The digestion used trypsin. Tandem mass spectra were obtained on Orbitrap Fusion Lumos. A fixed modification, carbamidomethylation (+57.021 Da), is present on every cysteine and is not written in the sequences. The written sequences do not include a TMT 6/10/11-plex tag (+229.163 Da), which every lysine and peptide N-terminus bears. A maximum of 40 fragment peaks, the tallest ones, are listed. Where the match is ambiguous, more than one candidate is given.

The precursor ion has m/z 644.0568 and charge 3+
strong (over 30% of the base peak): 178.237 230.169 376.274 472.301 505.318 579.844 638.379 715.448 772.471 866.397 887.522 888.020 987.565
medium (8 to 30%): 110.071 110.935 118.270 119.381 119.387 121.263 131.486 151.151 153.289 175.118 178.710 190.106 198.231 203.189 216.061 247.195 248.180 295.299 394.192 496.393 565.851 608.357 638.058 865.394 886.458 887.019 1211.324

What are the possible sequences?
KIQDSQGPLEK
Probability correct: 0.99

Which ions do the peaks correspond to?
376.274 = y1; 505.318 = y2; 715.448 = y4; 772.471 = y5; 987.565 = y7; 472.301 = b4^2; 579.844 = b6^2; 608.357 = b7^2; 638.058 = prec-H2O^3; 638.379 = prec-NH3^3; 230.169 = whole tag

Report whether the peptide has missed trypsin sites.
It contains 1, located after K1.